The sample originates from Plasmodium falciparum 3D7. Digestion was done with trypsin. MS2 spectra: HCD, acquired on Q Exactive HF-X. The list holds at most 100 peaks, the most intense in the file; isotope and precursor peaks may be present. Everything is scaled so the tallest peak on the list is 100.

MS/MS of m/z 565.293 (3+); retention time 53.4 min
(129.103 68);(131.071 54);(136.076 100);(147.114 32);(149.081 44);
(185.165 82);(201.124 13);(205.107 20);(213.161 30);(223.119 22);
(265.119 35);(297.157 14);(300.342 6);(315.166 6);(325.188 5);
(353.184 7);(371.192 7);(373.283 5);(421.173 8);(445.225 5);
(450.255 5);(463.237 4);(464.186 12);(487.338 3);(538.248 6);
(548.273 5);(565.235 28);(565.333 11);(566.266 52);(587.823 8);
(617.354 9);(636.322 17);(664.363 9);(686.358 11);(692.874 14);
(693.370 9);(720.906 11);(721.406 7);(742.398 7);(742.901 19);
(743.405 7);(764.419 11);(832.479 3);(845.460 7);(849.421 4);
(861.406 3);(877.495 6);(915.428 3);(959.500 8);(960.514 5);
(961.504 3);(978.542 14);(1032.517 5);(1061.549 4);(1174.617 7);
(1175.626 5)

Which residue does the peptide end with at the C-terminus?
K = lysine.

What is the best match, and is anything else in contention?
YEQVSKNDLDEILK
Reliability: near certain, 99%

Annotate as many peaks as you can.
129.103 y1-H2O
136.076 immonium Y
147.114 y1
265.119 a2
297.157 internal QVS-H2O
315.166 internal QVS
373.283 y3
421.173 b3
587.823 y10(2+)
617.354 y5
692.874 y12-NH3(2+)
693.370 y12-NH3(2+) iso1
845.460 y7
849.421 b7
959.500 y8
1174.617 y10
1175.626 y10 iso1

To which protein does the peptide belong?
Elongation factor G, mitochondrial (PF3D7_1233000, Q8I592), residues 785 to 798.

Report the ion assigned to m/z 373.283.
m/z 373.283 is due to y3, that is, the last 3 residues (ILK), charge 1+.